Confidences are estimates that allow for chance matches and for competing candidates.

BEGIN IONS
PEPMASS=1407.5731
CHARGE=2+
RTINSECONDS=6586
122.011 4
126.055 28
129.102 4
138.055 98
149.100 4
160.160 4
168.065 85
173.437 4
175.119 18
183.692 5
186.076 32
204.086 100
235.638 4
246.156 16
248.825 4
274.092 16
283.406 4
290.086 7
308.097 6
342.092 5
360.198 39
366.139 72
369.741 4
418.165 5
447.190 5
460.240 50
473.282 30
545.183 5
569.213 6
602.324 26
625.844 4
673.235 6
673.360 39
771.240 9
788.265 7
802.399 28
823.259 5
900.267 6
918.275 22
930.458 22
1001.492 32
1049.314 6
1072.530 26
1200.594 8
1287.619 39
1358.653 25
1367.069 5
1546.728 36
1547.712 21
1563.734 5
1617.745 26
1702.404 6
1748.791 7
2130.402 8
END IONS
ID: QDDADQDM[Oxidation]MMAGMASQAAQEAEINAR
How sure: high
Could also be: QDDADQDMM[Oxidation]MAGMASQAAQEAEINAR (very low)
The doubt is over which residue is modified.
Formula: C108H176N34O46S4; Monoisotopic mass: 2813.1361 Da; Explained intensity: 44%; Organism: Homo sapiens; Order not shown by the fragments: Q1-D5, M8-M9, G12-M13
Peak identities (first sequence): {"y1": 175.12, "y2": 246.16, "y3": 360.20, "y4": 473.28, "y5": 602.32, "y6": 673.36, "y7": 802.40, "y8": 930.46, "y9": 1001.49, "y10": 1072.53, "y11": 1200.59, "y12": 1287.62, "y13": 1358.65, "y15": 1546.73, "y16": 1617.75, "y17": 1748.79, "b5": 545.18, "b6": 673.24, "b7": 788.27, "b3-NH3": 342.09, "b7-NH3": 771.24, "b8-NH3": 918.28, "b9-NH3": 1049.31}

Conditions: The sample was taken from Homo sapiens. The sample: method: strong cation exchange fractionation; extract: strong cation exchange peptide fraction; fraction: SCX fraction 2. Digestion: trypsin. Fragmented using HCD.